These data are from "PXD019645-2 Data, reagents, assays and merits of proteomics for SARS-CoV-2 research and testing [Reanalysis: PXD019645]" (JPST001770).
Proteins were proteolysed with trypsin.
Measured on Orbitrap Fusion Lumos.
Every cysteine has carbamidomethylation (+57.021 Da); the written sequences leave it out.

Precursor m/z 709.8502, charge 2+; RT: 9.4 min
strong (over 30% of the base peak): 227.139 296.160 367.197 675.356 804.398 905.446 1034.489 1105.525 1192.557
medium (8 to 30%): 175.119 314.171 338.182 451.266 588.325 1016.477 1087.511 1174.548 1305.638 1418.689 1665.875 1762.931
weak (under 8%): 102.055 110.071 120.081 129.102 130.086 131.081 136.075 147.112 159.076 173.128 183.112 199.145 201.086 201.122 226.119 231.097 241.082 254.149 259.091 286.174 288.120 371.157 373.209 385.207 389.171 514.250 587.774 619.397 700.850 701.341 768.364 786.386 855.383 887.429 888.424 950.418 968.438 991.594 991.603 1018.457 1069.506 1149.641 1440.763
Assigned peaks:
175.12	y1 +R
338.18	y2 +Y
451.27	y3 +I
588.33	y4 +H
675.36	y5 +S
804.40	y6 +E
905.45	y7 +T
1034.49	y8 +E
1105.53	y9 +A
1192.56	y10 +S
1305.64	y11 +L
227.14	b2 +[Acetyl]-AL
314.17	b3 +S
385.21	b4 +A
514.25	b5 +E
968.44	b9
786.39	y6-H2O
887.43	y7-H2O
888.42	y7-NH3
1016.48	y8-H2O
1087.51	y9-H2O
1174.55	y10-H2O
587.77	y10-H2O^2
296.16	b3-H2O
367.20	b4-H2O
950.42	b9-H2O
199.15	a2
286.17	a3
700.85	prec-H2O^2
701.34	prec-NH3^2
1418.69	prec
131.08	int. SA-CO
159.08	int. SA
173.13	int. LS-CO
183.11	int. LS-H2O
201.09	int. AE
201.12	int. LS
231.10	int. ET
288.12	int. SAE
102.06	immonium E
110.07	immonium H
136.08	immonium Y
Top hit: [Acetyl]-ALSAETESHIYR (99%)
Modifications: acetylation on the N-terminus
Precursor mass error: +1.5 ppm
Share of listed intensity explained: 90%
Cleavages seen: 11 of 11
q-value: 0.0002
Measured neutral mass: 1417.686 Da
Order not shown by the fragments: none